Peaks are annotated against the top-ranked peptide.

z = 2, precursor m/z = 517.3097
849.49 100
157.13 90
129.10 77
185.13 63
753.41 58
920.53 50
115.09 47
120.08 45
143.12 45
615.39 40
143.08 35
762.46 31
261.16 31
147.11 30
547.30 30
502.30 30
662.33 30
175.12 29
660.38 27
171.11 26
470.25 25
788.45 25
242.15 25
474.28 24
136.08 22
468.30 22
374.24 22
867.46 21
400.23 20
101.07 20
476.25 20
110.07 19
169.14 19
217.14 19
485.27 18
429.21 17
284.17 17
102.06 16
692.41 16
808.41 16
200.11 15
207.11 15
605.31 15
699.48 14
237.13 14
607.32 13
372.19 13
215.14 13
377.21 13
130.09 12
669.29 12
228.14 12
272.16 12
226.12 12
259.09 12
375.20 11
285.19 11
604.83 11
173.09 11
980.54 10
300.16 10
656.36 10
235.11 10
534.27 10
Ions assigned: 101.07 [Imm-Q], 120.08 [Imm-F], 129.10 [y1-H2O], 130.09 [y1-NH3], 147.11 [y1], 157.13 [a2], 185.13 [b2], 261.16 [y2], 272.16 [b3], 374.24 [y3], 476.25 [int(SFLQ)], 485.27 [y4-NH3], 502.30 [y4], 615.39 [y5], 660.38 [b6], 762.46 [y6], 849.49 [y7], 920.53 [y8]
Candidate sequences:
1. LASFLQINK | confident
Share of listed intensity explained: 45%
Cleavages seen: 8 of 8
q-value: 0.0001
Neutral mass: 1032.605 Da
Order not shown by the fragments: none
Probably mixed in: AAGLEELNPSVWHK, 3+, precursor 517.61. Ions: 143.08 [b2], 200.11 [b3], 284.17 [y2], 470.25 [y3], 656.36 [y5], 753.41 [y6], 867.46 [y7], 980.54 [y8]

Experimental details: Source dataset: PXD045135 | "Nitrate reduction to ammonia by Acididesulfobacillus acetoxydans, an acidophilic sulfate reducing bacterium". organism=Acididesulfobacillus acetoxydans. Sample conditions: strain: DSM 29876; material: cells; medium: anoxic basal medium with glycerol and yeast extract; time: mid-exponential phase; treatment: nitrate as electron acceptor (20 mM nitrate). Enzyme used for proteolysis: trypsin. Instrument used: Orbitrap Exploris 480. Fragmentation used: HCD.